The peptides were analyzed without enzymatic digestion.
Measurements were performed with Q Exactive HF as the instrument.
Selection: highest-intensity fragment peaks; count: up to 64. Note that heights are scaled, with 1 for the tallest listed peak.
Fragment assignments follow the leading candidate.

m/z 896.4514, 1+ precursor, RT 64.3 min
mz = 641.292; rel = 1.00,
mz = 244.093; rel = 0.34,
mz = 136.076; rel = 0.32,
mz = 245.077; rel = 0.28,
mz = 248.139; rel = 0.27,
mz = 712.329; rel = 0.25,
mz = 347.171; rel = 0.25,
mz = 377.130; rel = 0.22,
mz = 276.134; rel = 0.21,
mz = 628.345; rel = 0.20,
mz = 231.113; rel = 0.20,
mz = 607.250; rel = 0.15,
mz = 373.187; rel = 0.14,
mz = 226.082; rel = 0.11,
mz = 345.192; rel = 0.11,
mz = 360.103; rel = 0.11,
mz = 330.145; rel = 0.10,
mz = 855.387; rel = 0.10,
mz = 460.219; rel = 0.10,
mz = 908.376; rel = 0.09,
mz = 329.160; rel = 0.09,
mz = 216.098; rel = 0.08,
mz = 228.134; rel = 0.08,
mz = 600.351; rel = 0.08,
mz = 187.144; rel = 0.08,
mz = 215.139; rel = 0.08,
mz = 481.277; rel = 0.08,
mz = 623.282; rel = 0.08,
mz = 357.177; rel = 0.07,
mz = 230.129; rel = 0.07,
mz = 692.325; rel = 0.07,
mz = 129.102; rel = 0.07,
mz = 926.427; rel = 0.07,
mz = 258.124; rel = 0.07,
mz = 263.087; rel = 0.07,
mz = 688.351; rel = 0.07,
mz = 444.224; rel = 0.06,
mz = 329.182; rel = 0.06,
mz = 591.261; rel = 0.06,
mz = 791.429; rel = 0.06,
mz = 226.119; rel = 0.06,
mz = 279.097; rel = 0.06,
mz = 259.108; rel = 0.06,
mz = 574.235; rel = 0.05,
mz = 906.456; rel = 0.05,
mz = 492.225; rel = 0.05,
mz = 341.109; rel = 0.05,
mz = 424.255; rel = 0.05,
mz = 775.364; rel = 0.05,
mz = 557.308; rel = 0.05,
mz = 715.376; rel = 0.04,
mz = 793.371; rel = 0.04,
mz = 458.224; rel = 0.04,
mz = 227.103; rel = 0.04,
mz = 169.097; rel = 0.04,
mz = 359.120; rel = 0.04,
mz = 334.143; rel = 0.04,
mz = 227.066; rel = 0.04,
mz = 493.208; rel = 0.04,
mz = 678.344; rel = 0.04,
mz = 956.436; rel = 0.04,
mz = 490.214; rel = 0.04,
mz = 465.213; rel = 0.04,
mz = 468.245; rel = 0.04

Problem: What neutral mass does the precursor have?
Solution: The calculation (m/z − 1.00728) × 1 returns 895.444 Da.

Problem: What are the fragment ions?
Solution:
y6	641.292
y7	712.329
b5	424.255
b6	481.277
b7	628.345
b8	715.376
y6-H2O	623.282
a7	600.351
internal PAG	226.119
internal AGF	276.134
internal PAGF	373.187
internal PAGFS	460.219
immonium Y	136.076

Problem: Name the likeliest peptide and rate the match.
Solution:
1. ALAPAGFSY (99%)

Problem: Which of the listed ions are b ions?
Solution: b5, b6, b7 and b8.

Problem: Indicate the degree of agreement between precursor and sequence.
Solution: The calculated m/z equals 896.4512; accordingly, the error equals +0.2 ppm.

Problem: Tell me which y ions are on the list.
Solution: y6 and y7.

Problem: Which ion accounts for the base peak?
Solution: m/z 641.292 is y6: the last 6 residues (PAGFSY), charge 1+.